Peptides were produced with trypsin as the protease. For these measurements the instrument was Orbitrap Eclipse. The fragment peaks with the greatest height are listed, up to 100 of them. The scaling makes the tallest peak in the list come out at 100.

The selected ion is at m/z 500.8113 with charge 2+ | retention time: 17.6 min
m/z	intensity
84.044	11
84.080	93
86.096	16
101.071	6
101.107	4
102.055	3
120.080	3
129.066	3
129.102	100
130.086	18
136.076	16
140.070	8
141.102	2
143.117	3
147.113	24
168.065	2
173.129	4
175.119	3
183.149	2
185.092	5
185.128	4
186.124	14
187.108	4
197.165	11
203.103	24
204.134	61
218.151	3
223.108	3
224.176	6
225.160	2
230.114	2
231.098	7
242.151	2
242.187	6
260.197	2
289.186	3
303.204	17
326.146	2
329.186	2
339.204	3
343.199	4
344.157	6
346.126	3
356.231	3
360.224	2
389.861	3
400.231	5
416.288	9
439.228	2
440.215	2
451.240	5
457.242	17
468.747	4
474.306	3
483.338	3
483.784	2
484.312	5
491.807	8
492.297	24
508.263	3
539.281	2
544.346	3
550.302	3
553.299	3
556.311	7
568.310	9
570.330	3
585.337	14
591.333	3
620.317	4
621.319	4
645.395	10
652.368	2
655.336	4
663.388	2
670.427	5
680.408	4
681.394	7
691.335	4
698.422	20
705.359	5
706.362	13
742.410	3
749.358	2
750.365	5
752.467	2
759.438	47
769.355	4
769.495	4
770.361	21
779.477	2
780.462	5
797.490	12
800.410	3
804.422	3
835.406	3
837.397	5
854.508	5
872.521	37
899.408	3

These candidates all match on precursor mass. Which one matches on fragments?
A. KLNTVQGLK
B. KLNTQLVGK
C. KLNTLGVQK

Selected: B, KLNTQLVGK. Compare the matched b and y ions: 9 for A, 14 for B and 8 for C.

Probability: 0.99
Peak assignments:
ion	m/z
y_1	147.113
y_2	204.134
y_3	303.204
y_4	416.288
y_5	544.346
y_6	645.395
y_7	759.438
y_8	872.521
b_2	242.187
b_3	356.231
b_5	585.337
b_6	698.422
b_7	797.490
b_8	854.508
y_1-H2O	129.102
y_1-NH3	130.086
y_2-H2O	186.124
y_2-NH3	187.108
y_7-NH3	742.410
b_2-H2O	224.176
b_2-NH3	225.160
b_3-NH3	339.204
b_5-NH3	568.310
b_6-H2O	680.408
b_6-NH3	681.394
b_7-H2O	779.477
b_7-NH3	780.462
a_1	101.107
a_6	670.427
a_7	769.495
prec-H2O++	491.807
prec-NH3++	492.297
internal TQ	230.114
internal QL	242.151
internal NTQ-H2O	326.146
internal LNT	329.186
internal TQL	343.199
internal NTQ	344.157
internal LNTQ	457.242
Imm-Q-NH3	84.044
Imm-K-NH3	84.080
Imm-L/I	86.096
Imm-Q	101.071
Likely co-fragmented peptide: TEDFM[Oxidation]AAAK, charge 2, m/z 500.23; its peaks: y_2 218.151, b_2 231.098, y_3 289.186, b_3 346.126, y_4 360.224, y_7 769.355